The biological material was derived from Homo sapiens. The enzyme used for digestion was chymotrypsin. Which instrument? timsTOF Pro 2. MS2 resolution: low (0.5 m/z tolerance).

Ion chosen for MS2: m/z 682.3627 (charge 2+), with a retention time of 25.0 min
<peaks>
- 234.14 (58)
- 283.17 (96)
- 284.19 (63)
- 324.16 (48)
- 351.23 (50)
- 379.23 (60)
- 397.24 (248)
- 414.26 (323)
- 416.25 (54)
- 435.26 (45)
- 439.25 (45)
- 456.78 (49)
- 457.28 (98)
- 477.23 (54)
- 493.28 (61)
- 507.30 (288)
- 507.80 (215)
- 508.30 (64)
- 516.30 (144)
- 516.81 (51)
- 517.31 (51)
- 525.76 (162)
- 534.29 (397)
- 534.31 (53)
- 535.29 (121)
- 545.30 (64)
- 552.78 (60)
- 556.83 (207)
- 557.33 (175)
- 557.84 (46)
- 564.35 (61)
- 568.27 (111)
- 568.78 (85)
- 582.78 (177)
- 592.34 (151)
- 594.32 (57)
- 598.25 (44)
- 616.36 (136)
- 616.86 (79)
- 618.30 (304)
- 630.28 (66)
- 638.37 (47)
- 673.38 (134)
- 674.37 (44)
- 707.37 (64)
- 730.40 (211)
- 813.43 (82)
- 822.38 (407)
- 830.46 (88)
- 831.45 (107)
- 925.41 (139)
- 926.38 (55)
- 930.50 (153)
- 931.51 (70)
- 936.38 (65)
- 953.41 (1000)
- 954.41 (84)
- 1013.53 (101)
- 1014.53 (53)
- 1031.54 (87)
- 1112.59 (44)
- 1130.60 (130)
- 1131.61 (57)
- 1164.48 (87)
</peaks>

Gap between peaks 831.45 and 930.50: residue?
A difference of 99.05 is observed; it matches valine (V), residue mass 99.07.

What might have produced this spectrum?
HGEPIPVTVTVTN (99%)

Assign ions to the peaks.
y2 234.14 | b3 324.16 | b5-H2O or y5-NH3 516.30 | b5 534.29 | y6-H2O or b12^2 616.36 | precursor-H2O^2 673.38 | b7 730.40 | b8-H2O or y8-NH3 813.43 | y8 830.46 | b8 831.45 | b9 930.50 | b9 13C 931.51 | b10-H2O 1013.53 | b10-H2O 13C 1014.53 | b10 1031.54 | b11-H2O 1112.59 | b11 1130.60 | b11 13C 1131.61